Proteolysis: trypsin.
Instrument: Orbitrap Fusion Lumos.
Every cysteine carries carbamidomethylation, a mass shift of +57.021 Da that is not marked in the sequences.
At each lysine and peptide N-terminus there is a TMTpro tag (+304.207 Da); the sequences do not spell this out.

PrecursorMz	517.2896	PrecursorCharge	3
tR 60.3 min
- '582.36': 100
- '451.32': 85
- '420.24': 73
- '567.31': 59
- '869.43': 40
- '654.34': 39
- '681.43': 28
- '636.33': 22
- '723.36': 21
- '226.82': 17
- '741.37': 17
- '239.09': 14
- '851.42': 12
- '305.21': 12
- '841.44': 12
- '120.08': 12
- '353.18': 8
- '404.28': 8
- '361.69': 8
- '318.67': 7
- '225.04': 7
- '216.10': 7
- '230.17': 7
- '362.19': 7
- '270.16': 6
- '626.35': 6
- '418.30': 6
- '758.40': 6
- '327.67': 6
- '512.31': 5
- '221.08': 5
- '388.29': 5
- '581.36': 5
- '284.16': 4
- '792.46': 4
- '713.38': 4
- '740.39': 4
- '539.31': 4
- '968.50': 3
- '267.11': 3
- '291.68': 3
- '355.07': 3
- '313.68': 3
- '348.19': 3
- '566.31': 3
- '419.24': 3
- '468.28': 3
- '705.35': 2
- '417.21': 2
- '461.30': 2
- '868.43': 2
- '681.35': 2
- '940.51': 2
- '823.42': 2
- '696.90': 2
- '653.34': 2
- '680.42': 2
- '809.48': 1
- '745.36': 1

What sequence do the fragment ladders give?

In neutral form, the 3+ precursor at m/z 517.2896 has a mass of 1548.847 Da.

y fragments, read from the C-terminus, starting with one water and one proton (19.018):
y1 451.32: +432.30 = K(+304.21)
y2 582.36: +131.04 = M
y3 681.43: +99.07 = V
y4 809.48: +128.05 = Q
Remainder from the last y ion to MH+: 740.37 = an unread stretch

b ions: N-terminus first, starting mass one proton (1.007):
b1 420.24: +419.23 = maybe D, after taking off the terminal +304.21
b2 567.31: +147.07 = F
b3 654.34: +87.03 = S
b4 741.37: +87.03 = S
b5 869.43: +128.06 = Q
b6 968.50: +99.07 = V
Subtract the last b ion from the whole peptide (MH+, less water): 563.34 = a gap, perhaps K(+304.21) + M

Result: <gap 419.23>FSSQVMK, incomplete where a mass is shown.

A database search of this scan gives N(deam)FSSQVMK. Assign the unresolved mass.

419.23 Da is (tmtpro)-N(deam), whose residues add up to 419.234.
The whole peptide comes to 1548.847 Da, against 1548.847 measured.

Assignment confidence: secure, 99%
Fragment annotation: 120.08 immonium F, 216.10 int. SQ, 291.68 y2(2+), 305.21 tag ion, 420.24 b1, 451.32 y1, 539.31 a2, 567.31 b2, 582.36 y2, 626.35 a3, 636.33 b3-18, 654.34 b3, 681.43 y3, 713.38 a4, 723.36 b4-18, 741.37 b4, 792.46 y4-17, 809.48 y4, 841.44 a5, 851.42 b5-18, 869.43 b5, 940.51 a6, 968.50 b6